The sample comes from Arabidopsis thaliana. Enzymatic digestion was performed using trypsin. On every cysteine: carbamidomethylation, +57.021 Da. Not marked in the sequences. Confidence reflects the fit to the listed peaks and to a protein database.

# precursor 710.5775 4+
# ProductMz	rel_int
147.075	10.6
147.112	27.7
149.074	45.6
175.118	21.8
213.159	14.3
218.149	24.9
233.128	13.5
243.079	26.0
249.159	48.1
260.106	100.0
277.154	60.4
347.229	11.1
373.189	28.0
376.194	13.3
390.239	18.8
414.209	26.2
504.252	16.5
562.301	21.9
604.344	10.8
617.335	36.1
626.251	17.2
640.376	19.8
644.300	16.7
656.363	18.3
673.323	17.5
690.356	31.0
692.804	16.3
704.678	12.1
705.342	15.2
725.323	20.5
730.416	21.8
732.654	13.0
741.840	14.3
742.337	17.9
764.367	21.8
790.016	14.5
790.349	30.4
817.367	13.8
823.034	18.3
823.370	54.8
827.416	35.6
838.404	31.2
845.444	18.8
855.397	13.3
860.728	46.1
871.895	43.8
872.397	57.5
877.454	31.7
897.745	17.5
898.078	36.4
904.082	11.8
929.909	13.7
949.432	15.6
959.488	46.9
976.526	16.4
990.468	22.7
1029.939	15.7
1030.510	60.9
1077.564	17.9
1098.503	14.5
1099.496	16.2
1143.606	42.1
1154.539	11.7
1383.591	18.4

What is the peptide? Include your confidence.
MQLVATHSNDPYVDDYYHQACLAK, almost certain, 99%

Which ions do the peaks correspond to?
147.11 (y1+) | 218.15 (y2+) | 243.08 (b2-NH3+) | 260.11 (b2+) | 373.19 (b3+) | 414.21 (y7++) | 562.30 (y5+) | 673.32 (y6-NH3+) | 690.36 (y6+) | 732.65 (y18+++) | 741.84 (y12++) | 742.34 (y12++ isotope) | 764.37 (b7-NH3+) | 790.02 (y20+++) | 790.35 (y20+++ isotope) | 823.03 (y21+++) | 823.37 (y13++) | 827.42 (y7+) | 860.73 (y22+++) | 871.90 (y14++) | 872.40 (y14++ isotope) | 990.47 (y8+) | 1029.94 (y17++) | 1383.59 (y11+)

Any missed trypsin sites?
No site was missed.

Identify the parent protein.
Protein PAT1 homolog (PAT1, Q0WPK4), residues 403 to 426; number of other genes with the same peptide: 2.

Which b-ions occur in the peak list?
b2 and b3.